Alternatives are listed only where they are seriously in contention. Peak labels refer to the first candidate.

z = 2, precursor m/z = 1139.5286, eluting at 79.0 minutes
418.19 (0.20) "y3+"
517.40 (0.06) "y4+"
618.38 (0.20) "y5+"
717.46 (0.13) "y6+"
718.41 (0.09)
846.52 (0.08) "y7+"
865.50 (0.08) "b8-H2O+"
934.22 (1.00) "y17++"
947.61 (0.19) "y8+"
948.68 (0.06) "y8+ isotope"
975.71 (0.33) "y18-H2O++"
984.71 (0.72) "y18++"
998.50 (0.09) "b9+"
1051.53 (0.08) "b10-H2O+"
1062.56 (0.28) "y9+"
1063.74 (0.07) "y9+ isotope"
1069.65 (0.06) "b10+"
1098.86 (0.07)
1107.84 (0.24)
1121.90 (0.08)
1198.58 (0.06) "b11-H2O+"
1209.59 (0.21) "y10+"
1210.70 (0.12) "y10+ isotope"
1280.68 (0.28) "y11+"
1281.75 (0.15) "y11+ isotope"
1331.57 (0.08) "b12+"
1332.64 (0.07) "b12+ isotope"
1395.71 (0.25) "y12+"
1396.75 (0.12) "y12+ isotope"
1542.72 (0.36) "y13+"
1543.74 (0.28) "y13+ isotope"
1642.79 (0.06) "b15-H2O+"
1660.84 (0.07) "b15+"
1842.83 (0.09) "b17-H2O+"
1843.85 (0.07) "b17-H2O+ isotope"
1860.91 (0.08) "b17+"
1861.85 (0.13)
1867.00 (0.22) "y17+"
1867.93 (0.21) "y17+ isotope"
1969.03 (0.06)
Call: YM(ox)TPGGIFDAFDTEVTVWGR
Chance of being right: 99%
Calculated mass: 2277.0412 Da
Error: +0.6 ppm
Bonds covered: 13 of 19

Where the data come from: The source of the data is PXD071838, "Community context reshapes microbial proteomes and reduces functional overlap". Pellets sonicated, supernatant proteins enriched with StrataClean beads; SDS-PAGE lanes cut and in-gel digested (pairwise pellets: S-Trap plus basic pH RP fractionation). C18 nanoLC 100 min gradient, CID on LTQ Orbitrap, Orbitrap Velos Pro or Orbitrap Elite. Protease: trypsin. Which fragmentation method? CID. Expect fragment mass errors of up to 0.5 m/z.